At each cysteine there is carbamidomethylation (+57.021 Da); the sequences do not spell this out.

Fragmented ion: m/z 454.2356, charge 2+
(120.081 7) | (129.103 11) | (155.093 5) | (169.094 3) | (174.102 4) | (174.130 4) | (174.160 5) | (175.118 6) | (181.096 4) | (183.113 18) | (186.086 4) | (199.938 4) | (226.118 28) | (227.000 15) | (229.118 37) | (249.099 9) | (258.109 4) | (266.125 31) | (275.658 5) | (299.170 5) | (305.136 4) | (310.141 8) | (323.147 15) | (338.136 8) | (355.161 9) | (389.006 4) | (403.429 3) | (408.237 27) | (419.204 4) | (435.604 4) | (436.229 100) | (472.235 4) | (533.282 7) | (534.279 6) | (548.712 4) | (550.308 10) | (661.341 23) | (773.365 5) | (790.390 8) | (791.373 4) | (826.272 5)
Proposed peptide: HQGLPQEV
ID confidence: firm
Mods: none
Chemical formula: C39H62N12O13
Theoretical neutral mass: 906.4559 Da
Backbone bonds with an ion: 6 of 7
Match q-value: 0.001
Taxon: Bos taurus
Peptide ends: one end was not made by the enzyme
Order not shown by the fragments: H1-Q2
Peak annotations: 186.086: internal QG; 226.118: internal PQ; 229.118: y2-H2O; 249.099: b2-NH3; 258.109: internal QE; 266.125: b2; 299.170: internal QGL; 305.136: b3-H2O; 323.147: b3; 355.161: internal PQE; 408.237: a4; 419.204: b4-NH3; 436.229: b4; 472.235: y4; 533.282: b5; 661.341: b6; 773.365: b7-NH3; 790.390: b7

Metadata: Taxon: Homo sapiens. The sample: treatment: bait: KAT6A-P300 fusion. Proteolysis: trypsin. Instrument and fragmentation method: Orbitrap Exploris 480, HCD.